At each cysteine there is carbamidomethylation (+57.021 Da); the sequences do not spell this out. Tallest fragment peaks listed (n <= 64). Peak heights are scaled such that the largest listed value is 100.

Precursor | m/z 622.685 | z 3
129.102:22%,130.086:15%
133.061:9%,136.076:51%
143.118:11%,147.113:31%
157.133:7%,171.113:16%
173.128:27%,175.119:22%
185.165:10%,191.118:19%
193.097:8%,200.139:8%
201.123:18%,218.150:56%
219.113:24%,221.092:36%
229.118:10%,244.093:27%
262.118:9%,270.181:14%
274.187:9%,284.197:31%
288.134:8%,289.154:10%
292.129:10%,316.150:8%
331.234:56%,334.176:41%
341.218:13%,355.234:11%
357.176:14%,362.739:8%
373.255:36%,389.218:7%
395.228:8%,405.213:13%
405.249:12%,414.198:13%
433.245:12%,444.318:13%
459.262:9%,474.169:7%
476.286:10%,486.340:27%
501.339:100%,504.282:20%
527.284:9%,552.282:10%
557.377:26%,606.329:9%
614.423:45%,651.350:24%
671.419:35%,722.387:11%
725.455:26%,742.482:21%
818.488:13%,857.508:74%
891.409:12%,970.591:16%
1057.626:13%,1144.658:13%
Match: YGLVAFASSLDQIGILAK
How sure: 0.99
Mods: none
Intensity explained: 74%
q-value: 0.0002
From protein: Glutamyl-tRNA(Gln) amidotransferase subunit A (gatA, B5Y6V0)
Observed mass: 1865.033 Da
Order not shown by the fragments: Y1-G2
Peak labels: y1 at 147.113, y2 at 218.150, y3 at 331.234, y4 at 444.318, y5 at 501.339, y6 at 614.423, y7 at 742.482, y8 at 857.508, y9 at 970.591, y10 at 1057.626, y11 at 1144.658, b2 at 221.092, b3 at 334.176, b4 at 433.245, b5 at 504.282, b6 at 651.350, b7 at 722.387, y1-H2O at 129.102, y1-NH3 at 130.086, y2-H2O at 200.139, y2-NH3 at 201.123, y7-NH3 at 725.455, a2 at 193.097, a4 at 405.249, a5 at 476.286, int(GL-CO) at 143.118, int(GL) at 171.113, int(AF-CO) at 191.118, int(AF) at 219.113, int(LD) at 229.118, int(DQ) at 244.093, int(GLV) at 270.181, int(LVA) at 284.197, int(SLD) at 316.150, int(GLVA) at 341.218, int(GILA) at 355.234, int(LDQ) at 357.176, int(VAFA) at 389.218, int(DQIG) at 414.198, Y immonium at 136.076

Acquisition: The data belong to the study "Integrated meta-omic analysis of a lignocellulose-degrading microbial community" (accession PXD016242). Digest: trypsin. Tandem mass spectra were obtained on Q Exactive by means of HCD fragmentation.